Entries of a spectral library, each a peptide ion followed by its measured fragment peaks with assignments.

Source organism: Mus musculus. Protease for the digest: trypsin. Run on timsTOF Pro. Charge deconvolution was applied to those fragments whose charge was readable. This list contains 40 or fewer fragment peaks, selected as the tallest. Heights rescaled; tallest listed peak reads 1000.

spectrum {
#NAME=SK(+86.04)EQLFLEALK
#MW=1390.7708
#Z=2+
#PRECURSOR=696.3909
mass|Intensity|assignment
233.166|13|
269.095|13|
302.167|48|b2
331.241|13|
353.213|13|
371.196|19|
381.216|18|
398.240|17|
413.199|17|b3-H2O
431.215|86|b3
460.274|71|y4
482.214|15|
531.281|22|b8²⁺
543.314|12|
559.271|48|b4
574.358|19|
626.344|17|
635.364|15|
644.370|23|y10-NH3²⁺
652.359|13|
655.321|27|b5-NH3
672.354|23|b5
688.888|16|
702.384|20|
720.430|139|y6
761.374|13|
833.515|193|y7
879.478|69|
915.498|12|
932.513|17|b7
944.543|31|y8-NH3
961.570|220|y8
978.546|24|
1073.602|18|y9-NH3
1090.614|374|y9
1285.729|45|
1304.742|102|y10
1373.766|93|
1391.769|1000|p
1392.568|18|
}
ID confidence: highly likely

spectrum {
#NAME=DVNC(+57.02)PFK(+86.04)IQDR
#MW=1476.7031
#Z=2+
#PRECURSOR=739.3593
mass|Intensity|assignment
247.086|18|
346.170|21|
418.204|98|y3
461.181|41|a4
489.180|69|b4
491.167|20|
525.238|19|
531.287|106|y4
541.273|18|
576.318|20|
597.269|14|
615.289|20|
652.294|22|b10²⁺
662.334|26|
664.001|15|
693.816|28|
723.340|16|
731.868|20|
733.293|33|b6
745.419|53|y5
837.452|14|
846.460|15|
906.437|36|
947.425|44|b7
989.541|517|y7
1051.670|16|
1060.503|15|b8
1149.557|22|
1149.571|112|y8
1150.597|35|
1246.590|54|y9-NH3
1251.634|237|
1263.617|421|y9
1363.679|21|
1373.652|16|
1379.634|19|
1431.707|27|
1458.702|81|
1460.683|187|
1477.721|1000|
}
ID confidence: highly likely